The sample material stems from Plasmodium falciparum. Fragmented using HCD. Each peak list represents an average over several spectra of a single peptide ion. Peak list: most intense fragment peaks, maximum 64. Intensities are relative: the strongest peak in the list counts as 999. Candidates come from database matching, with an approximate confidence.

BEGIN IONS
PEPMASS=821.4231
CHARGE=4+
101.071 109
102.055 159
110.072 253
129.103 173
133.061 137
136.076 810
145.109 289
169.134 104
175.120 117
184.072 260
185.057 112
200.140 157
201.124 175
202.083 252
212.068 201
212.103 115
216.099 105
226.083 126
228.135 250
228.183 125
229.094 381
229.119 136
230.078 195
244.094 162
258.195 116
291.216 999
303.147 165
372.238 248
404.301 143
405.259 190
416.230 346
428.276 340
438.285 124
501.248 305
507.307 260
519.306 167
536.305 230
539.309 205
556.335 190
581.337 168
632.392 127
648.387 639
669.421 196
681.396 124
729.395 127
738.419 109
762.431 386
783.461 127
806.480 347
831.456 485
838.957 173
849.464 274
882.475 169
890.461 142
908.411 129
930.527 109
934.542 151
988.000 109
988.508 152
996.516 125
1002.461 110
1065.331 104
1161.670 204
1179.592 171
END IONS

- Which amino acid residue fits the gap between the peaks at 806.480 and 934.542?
  A gap of 128.062 fits glutamine (Q), residue mass 128.059.

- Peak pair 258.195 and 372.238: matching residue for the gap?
  Difference 114.043, in line with asparagine (N) (residue mass 114.043).

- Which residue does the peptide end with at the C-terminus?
  Lysine [K].

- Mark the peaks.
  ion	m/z
imm. Q	101.071
imm. H	110.072
imm. Y	136.076
tag ion	145.109
internal-NS-H2O	184.072
internal-IN-CO	200.140
internal-SI	201.124
internal-NS	202.083
internal-IN	228.135
internal-NN	229.094
internal-DI	229.119
b_1	258.195
y_1	291.216
b_2	372.238
y_2	428.276
a_3	507.307
y_3-NH3	539.309
y_3	556.335
y_8 2+	581.337
b_4	648.387
y_4	669.421
y_10 2+	681.396
y_11 2+	738.419
b_5	762.431
y_5	806.480
b_6-H2O	831.456
y_13 2+	838.957
b_6	849.464
y_14 2+	882.475
b_7-H2O	930.527
y_6	934.542
y_16-NH3 2+	988.000
y_16-NH3 2+ iso1	988.508
y_16 2+	996.516
y_8	1161.670

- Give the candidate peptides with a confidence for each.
  [+144.1021]-INYINSVDDINNSSNNSINIQHIQHK[+144.1021]
Estimated confidence: high, 99%
Could also be: none

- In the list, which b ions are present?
  b1, b2, b4, b5 and b6.